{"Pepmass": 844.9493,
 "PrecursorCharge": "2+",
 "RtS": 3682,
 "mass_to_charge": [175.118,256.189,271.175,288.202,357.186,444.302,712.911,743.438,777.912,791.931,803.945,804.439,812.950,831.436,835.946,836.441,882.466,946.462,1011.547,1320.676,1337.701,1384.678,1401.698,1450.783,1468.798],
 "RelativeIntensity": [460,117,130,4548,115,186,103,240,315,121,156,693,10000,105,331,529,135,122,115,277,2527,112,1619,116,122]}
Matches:
* RAEISM(ox)LEGAVLDIR [90%]
PTMs: oxidation on M6; Monoisotopic mass: 1687.8927 Da; Explained intensity: 91%; Bonds covered: 4 of 14; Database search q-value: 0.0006; From protein: Glutathione S-transferase class-mu 26 kDa isozyme (P08515); Protein's organism: Schistosoma japonicum; Precursor neutral mass: 1687.884 Da; Peptide ends: one end was not made by the enzyme
Marked peaks:
mz,ion
175.12,y1
271.18,y2-NH3
288.20,y2
357.19,b3
743.44,y7
812.95,prec-CH4SO²⁺
835.95,prec-H2O²⁺
836.44,prec-NH3²⁺
882.47,b8-CH4SO
946.46,b8
1337.70,b13-CH4SO
1384.68,b13-NH3
1401.70,b13
1450.78,b14-CH4SO
1468.80,y14-CH4SO

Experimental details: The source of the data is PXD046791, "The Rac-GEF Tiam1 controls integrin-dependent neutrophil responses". The sample derives from Mus musculus. Recorded for this sample: material: neutrophils; treatment: fMLP; bait GST-Rac1-G15A; extract: GST-Rac1-G15A pull-down, high-pH reversed-phase fractions. Protein digestion was performed with trypsin. Precursors were fragmented using HCD; instrument: Orbitrap Fusion Lumos.